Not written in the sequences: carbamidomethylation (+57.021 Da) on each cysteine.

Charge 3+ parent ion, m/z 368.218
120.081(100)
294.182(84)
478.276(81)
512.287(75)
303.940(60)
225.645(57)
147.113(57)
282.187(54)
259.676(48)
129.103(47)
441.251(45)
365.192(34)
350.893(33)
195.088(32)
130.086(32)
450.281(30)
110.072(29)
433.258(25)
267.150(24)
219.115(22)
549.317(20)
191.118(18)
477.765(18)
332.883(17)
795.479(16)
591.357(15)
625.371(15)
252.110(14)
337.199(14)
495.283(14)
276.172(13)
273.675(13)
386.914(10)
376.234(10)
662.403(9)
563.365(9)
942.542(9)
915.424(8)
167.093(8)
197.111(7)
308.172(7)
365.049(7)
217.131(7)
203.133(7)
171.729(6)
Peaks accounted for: 110.072 [immonium H]; 120.081 [immonium F]; 129.103 [y1-H2O]; 130.086 [y1-NH3]; 147.113 [y1]; 167.093 [int GH-CO]; 191.118 [int AF-CO]; 195.088 [int GH]; 219.115 [int AF]; 252.110 [int GHG]; 276.172 [y2-H2O]; 294.182 [y2]; 308.172 [b3]; 337.199 [a4]; 365.192 [b4]; 441.251 [y3]; 450.281 [a5]; 478.276 [b5]; 495.283 [y9^2+]; 512.287 [y4]; 563.365 [a6]; 591.357 [b6]; 625.371 [y5]; 662.403 [b7]; 795.479 [y7]
Possible peptides:
- LGHGLLAFFK, 99%
Calculated monoisotopic mass: 1101.6335 Da
Intensity explained: 65%
Backbone bonds with an ion: 8 of 9
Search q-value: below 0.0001
From protein: Calpain-5 (Capn5, O08688)
Protein positions: 264-273
Precursor neutral mass: 1101.632 Da

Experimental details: Origin (species): Mus musculus. The sample: genotype: wild type; health: healthy. Digestion was done with trypsin. The spectra come from Q Exactive HF-X, and fragmentation was by HCD.